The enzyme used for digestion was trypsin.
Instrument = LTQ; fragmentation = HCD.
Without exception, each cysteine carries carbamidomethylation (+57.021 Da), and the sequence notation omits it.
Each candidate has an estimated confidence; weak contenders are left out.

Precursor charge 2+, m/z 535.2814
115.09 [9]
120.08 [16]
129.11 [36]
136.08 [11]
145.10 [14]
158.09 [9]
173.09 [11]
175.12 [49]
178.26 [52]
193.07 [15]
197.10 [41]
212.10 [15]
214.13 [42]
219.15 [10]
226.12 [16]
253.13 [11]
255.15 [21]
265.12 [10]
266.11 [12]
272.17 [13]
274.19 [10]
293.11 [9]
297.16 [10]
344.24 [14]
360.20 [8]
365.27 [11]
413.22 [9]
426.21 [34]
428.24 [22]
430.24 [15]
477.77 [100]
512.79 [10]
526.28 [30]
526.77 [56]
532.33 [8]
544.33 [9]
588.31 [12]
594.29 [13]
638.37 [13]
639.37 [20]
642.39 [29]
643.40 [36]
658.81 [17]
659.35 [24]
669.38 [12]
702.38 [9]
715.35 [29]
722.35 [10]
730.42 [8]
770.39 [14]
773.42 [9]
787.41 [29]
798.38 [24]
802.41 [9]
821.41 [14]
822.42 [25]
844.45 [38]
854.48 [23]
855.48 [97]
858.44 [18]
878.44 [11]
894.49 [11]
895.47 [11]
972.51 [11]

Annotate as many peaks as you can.
175.12 → y1 +R
272.17 → y2 +P
532.33 → y4 +LF
669.38 → y5 +H
477.77 → y7²⁺ +RE
798.38 → b6
158.09 → y1-NH3
255.15 → y2-NH3
526.28 → parent-H2O²⁺
526.77 → parent-NH3²⁺
120.08 → F immonium

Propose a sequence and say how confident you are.
DREHLFPR
Confidence in the match: 0.95
Another precursor seems to contribute: GRPDVLPTGR, charge 2, m/z 534.30; its peaks: b2 214.13, b4 426.21, y4 430.24, b6 638.37, y6 642.39, y8 854.48